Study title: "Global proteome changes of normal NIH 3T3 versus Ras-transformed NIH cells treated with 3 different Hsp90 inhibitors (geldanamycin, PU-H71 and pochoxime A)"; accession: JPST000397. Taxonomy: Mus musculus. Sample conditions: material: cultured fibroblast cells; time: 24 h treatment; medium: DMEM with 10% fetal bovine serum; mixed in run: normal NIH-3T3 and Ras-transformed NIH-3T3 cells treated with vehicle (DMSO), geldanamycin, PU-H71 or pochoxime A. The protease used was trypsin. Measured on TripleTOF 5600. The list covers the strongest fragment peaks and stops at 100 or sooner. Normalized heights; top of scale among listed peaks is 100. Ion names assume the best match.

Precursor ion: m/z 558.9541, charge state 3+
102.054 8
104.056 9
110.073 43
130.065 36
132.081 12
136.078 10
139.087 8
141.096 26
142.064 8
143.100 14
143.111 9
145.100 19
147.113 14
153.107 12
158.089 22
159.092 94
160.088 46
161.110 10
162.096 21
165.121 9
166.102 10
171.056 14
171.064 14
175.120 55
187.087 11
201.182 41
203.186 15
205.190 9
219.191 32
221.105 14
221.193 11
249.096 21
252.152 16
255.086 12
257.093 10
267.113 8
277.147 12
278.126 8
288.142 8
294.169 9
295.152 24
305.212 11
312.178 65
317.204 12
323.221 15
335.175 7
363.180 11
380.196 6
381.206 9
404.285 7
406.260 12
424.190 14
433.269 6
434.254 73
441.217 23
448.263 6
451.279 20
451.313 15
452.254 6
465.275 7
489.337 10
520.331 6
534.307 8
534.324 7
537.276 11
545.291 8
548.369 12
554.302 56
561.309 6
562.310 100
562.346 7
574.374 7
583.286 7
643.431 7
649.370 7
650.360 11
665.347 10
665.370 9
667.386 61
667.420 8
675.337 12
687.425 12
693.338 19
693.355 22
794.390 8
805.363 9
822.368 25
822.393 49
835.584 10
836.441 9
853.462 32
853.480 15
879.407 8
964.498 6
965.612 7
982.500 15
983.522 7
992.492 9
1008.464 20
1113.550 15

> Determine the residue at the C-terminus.
R (arginine).

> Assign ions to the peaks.
175.120 [y1] | 312.178 [y2] | 441.217 [y3] | 554.302 [y4] | 667.386 [y5] | 853.462 [y6] | 982.500 [y7] | 1113.550 [y8] | 434.254 [b1] | 562.310 [b2] | 693.355 [b3] | 822.393 [b4] | 1008.464 [b5] | 295.152 [y2-NH3] | 424.190 [y3-NH3] | 537.276 [y4-NH3] | 649.370 [y5-H2O] | 650.360 [y5-NH3] | 836.441 [y6-NH3] | 964.498 [y7-H2O] | 545.291 [b2-NH3] | 675.337 [b3-H2O] | 805.363 [b4-NH3] | 406.260 [a1] | 534.324 [a2] | 665.370 [a3] | 102.054 [E immonium] | 110.073 [H immonium] | 159.092 [W immonium] | 305.212 [intact tag]

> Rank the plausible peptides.
[iTRAQ8plex]-EQMEWLIEHR
Probability correct: 99%

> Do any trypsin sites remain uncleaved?
None were missed.